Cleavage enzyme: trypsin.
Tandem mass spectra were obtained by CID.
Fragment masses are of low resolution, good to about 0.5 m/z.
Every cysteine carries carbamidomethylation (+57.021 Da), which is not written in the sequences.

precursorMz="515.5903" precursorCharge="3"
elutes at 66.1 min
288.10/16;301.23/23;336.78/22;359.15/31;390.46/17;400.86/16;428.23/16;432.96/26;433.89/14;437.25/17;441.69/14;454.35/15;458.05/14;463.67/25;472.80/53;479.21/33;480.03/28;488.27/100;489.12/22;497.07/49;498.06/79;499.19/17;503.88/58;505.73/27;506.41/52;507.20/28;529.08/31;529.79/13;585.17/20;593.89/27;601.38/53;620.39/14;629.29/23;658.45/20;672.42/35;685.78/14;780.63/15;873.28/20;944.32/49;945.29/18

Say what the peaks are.
y2 +LR = 288.10, y3 +A = 359.15, y4 +E = 488.27, y5²⁺ +L = 301.23, y6 +A = 672.42, y6²⁺ = 336.78, y7²⁺ +Q = 400.86, b4 = 458.05, b8 = 873.28, b8²⁺ = 437.25, b9 +A = 944.32, b9²⁺ = 472.80, b10²⁺ +L = 529.08, b11²⁺ +E = 593.89, b12²⁺ +A = 629.29, b13²⁺ +L = 685.78, b9-H2O²⁺ = 463.67, b12-H2O²⁺ = 620.39, y5 or y11²⁺ = 601.38, y4+i = 489.12, b9+i = 945.29

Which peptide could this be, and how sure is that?
DDLNTDAQALEALR
Confidence in the match: 99%

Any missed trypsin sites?
None present.

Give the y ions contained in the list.
y2, y3, y4, y5, y6 and y7.

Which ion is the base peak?
m/z 488.27: y4, the last 4 residues (EALR), charge 1+.